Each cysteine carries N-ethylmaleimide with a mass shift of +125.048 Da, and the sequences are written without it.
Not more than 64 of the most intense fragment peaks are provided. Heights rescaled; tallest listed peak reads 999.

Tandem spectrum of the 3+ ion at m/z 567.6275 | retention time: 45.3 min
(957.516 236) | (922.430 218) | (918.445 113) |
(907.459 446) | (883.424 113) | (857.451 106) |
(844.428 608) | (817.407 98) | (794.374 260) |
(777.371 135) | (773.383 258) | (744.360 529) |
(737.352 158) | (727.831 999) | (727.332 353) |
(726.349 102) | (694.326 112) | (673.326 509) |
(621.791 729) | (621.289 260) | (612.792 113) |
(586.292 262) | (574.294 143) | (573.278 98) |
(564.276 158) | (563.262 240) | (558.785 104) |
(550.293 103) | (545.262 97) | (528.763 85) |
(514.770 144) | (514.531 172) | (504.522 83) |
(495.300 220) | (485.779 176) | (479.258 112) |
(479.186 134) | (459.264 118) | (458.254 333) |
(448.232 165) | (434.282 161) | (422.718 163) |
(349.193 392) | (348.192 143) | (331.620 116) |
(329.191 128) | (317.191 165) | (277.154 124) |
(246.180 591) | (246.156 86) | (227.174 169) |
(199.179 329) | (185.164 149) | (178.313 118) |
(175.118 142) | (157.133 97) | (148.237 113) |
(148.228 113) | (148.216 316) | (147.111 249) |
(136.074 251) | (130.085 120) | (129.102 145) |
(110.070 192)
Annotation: {"y1": 175.12, "y3": 329.19, "y6": 586.29, "y7": 673.33, "y8": 744.36, "y9": 857.45, "b4": 495.30, "b6": 773.38, "b7": 844.43, "b7^2+": 422.72, "b8": 957.52, "b8^2+": 479.26, "b9^2+": 514.77, "y8-H2O": 726.35, "y8-NH3": 727.33, "immonium Y": 136.07}
Ranking: {"RLPQYDALASGAEGPR": 0.99}
Chemical formula: C73H117N23O24
Calculated monoisotopic mass: 1699.8642 Da
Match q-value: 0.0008
Neutral mass: 1699.861 Da
Residues whose order the peaks leave open: R1-Q4, Y5-D6, G11-E13, G14-P15

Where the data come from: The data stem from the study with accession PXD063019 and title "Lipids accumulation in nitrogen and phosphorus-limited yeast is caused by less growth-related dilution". The study's record names Yarrowia lipolytica and Rhodotorula toruloides. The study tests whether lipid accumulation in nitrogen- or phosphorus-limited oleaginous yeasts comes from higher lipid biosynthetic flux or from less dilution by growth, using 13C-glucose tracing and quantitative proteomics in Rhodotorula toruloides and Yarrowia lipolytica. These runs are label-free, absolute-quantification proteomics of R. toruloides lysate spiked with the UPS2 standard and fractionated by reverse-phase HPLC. The sample: strain: IFO0880; material: cells; method: label-free data-dependent acquisition, Orbitrap Fusion Lumos. Enzyme: trypsin. Ions fragmented via HCD.